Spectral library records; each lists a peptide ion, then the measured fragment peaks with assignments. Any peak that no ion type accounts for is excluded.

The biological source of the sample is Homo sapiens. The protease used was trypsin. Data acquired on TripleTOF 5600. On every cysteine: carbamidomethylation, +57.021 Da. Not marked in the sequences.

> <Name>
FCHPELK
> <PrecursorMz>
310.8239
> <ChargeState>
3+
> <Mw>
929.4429
- 86.097;8.8% L/I immonium
- 110.074;17.7% H immonium
- 120.081;100.0% F immonium
- 129.102;14.1% y_1-H2O
- 130.087;6.1% y_1-NH3
- 147.115;8.8% y_1
- 223.087;9.0% b_3++
- 243.653;59.2% y_4++
- 260.196;25.9% y_2
- 270.102;23.0% int CH-CO
- 298.100;65.8% int CH
- 336.142;12.3% b_5++
- 340.190;13.2% int PEL
- 371.231;13.1% y_3-H2O
- 383.198;7.8% y_6-H2O++
- 383.668;5.2% b_6-H2O++
- 383.683;12.3% y_6-NH3++
- 389.244;8.7% y_3
- 392.198;82.6% y_6++
- 445.164;45.4% b_3
- 486.295;77.2% y_4
- 524.198;22.0% int CHPE
- 605.348;3.5% y_5-H2O
- 623.345;6.1% y_5
- 671.267;9.6% b_5
ID confidence: near certain

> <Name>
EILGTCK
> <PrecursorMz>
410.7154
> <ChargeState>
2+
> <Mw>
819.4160
- 84.045;1.4% E-H2O immonium
- 84.083;1.5% K-NH3 immonium
- 86.098;18.8% L/I immonium
- 129.103;1.7% y_1-H2O
- 133.043;1.5% C(cam) immonium
- 147.113;2.1% y_1
- 215.140;38.5% a_2
- 225.125;7.1% b_2-H2O
- 243.136;9.3% b_2
- 262.087;2.1% int TC
- 280.649;3.4% y_5-H2O++
- 289.134;3.8% y_2-H2O
- 289.654;14.6% y_5++
- 290.121;2.2% y_2-NH3
- 307.148;18.8% y_2
- 338.209;9.4% b_3-H2O
- 390.184;2.1% y_3-H2O
- 395.232;1.3% b_4-H2O
- 401.713;1.4% precursor-H2O++
- 408.195;13.6% y_3
- 432.197;1.7% int LGTC
- 447.203;23.1% y_4-H2O
- 465.216;100.0% y_4
- 560.298;4.2% y_5-H2O
- 578.300;73.9% y_5
- 691.390;1.6% y_6
ID confidence: very likely

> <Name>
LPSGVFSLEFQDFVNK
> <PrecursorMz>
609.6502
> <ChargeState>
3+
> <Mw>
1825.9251
- 244.126;17.8% y_2-NH3
- 261.155;76.8% y_2
- 355.197;19.3% b_4
- 360.222;42.3% y_3
- 391.158;37.4% int FQD
- 488.247;22.9% int PSGVF
- 507.290;58.7% y_4
- 601.329;26.7% b_6
- 605.282;22.5% y_5-NH3
- 622.316;100.0% y_5
- 670.352;29.5% b_7-H2O
- 688.360;52.2% b_7
- 732.374;19.2% y_6-H2O
- 733.364;21.2% y_6-NH3
- 750.368;55.0% y_6
- 783.443;21.9% b_8-H2O
- 801.458;31.0% b_8
- 897.450;83.2% y_7
- 930.502;86.5% b_9
- 1026.494;48.8% y_8
ID confidence: near certain